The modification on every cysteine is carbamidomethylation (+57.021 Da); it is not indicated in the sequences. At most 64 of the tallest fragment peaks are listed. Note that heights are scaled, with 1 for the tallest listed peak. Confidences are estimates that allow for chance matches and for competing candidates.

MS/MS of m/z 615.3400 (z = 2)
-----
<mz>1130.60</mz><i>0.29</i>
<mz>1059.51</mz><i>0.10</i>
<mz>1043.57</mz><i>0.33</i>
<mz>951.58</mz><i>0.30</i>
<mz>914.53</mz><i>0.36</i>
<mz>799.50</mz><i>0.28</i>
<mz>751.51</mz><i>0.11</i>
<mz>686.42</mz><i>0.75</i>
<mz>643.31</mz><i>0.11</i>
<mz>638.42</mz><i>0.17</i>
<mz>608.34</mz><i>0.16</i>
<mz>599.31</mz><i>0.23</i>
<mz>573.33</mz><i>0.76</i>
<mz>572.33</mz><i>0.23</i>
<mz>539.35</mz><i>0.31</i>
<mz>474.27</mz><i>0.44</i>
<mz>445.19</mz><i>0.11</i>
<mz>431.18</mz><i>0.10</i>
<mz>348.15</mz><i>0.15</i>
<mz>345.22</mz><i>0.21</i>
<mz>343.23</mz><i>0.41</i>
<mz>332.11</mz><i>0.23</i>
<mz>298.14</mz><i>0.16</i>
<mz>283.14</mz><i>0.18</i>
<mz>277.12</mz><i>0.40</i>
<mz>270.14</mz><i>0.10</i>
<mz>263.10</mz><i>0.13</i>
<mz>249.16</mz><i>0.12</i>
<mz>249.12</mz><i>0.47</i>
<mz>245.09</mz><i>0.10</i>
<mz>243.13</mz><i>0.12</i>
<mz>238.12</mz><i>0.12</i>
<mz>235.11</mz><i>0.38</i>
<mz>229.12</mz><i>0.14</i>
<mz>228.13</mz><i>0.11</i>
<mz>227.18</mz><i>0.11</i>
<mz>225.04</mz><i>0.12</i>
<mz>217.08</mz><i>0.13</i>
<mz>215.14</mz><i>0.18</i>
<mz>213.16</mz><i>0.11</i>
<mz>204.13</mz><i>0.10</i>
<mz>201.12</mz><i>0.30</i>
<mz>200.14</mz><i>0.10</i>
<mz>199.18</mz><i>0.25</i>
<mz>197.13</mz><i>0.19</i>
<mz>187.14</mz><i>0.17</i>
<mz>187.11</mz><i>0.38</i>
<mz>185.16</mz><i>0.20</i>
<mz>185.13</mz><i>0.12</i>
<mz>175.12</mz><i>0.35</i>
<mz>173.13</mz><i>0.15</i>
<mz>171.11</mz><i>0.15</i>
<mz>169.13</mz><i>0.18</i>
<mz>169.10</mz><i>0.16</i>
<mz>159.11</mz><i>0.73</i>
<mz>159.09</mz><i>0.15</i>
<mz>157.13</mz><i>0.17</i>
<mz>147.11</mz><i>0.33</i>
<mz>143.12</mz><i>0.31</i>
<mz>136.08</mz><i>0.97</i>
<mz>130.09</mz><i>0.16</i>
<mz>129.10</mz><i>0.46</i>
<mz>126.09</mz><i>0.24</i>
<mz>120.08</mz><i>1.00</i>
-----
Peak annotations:
ion	m/z
y1	175.12
y3	345.22
y4	474.27
y5	573.33
y6	686.42
y7	799.50
y8	914.53
y9	1043.57
y10	1130.60
b2	187.11
b4	431.18
b2-H2O	169.10
b3-H2O	298.14
a2	159.11
int. SED	332.11
int. SEDL	445.19
Peptide matches:
* VSEDLLVEAVR, probability 99%
Chemical formula: C53H92N14O19; Theoretical neutral mass: 1228.6663 Da; Precursor mass error: -0.7 ppm; Observed mass: 1228.665 Da

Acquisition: Proteins were digested with trypsin. MS/MS on Orbitrap Fusion, fragmentation by HCD.